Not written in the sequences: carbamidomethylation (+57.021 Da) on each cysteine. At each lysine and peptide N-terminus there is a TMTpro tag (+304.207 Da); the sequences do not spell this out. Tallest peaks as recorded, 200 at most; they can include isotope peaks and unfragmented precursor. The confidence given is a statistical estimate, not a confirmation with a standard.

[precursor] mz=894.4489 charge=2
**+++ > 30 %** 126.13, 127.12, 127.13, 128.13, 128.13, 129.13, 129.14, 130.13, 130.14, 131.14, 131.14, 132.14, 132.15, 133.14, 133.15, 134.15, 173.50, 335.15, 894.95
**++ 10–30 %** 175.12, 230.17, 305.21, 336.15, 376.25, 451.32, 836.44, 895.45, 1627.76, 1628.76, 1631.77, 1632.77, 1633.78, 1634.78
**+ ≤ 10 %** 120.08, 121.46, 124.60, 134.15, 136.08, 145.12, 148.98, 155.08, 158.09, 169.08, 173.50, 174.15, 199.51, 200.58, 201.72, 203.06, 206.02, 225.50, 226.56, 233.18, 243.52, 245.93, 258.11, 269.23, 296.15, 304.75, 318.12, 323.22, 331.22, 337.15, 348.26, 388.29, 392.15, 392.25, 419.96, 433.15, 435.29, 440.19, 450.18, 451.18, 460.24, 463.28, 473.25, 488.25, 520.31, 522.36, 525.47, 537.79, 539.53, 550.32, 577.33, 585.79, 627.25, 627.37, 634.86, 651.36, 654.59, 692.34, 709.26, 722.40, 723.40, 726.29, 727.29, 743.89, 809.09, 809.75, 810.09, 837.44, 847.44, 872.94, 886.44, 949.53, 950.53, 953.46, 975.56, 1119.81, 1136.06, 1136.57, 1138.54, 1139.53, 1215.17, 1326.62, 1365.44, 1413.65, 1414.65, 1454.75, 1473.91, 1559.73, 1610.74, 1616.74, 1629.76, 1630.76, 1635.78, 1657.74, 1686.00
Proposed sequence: ASSTANLIFEDCR [99%]
Molecular formula: C69[13C]7H123N19[15N]2O26S; Calculated monoisotopic mass: 1786.8844 Da; Share of listed intensity explained: 70%; Cleavages seen: 11 of 12; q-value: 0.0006; Precursor neutral mass: 1786.883 Da; Stretches of unproven order: F9-E10
Peaks accounted for:
120.08,Imm-F
126.13,tag reporter
127.12,tag reporter
127.13,tag reporter
128.13,tag reporter
128.13,tag reporter
129.13,tag reporter
129.14,tag reporter
130.13,tag reporter
130.14,tag reporter
131.14,tag reporter
131.14,tag reporter
132.14,tag reporter
132.15,tag reporter
133.14,tag reporter
133.15,tag reporter
134.15,tag reporter
134.15,tag reporter
158.09,y1-NH3
175.12,y1
305.21,intact tag
318.12,y2-NH3
335.15,y2
336.15,y2 13C
348.26,a1
376.25,b1
392.15,int(FED)
433.15,y3-NH3
435.29,a2
450.18,y3
463.28,b2
550.32,b3
651.36,b4
709.26,y5-NH3
722.40,b5
723.40,b5 13C
726.29,y5
836.44,b6
837.44,b6 13C
949.53,b7
950.53,b7 13C

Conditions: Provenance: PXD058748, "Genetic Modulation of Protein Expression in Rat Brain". The sample was sourced from Rattus norvegicus. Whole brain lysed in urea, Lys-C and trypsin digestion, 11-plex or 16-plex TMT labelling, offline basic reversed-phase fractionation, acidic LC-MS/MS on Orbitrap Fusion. Recorded for this sample: material: whole brain. The protease here was trypsin. Fragmentation was carried out by HCD, with Orbitrap Fusion as the instrument.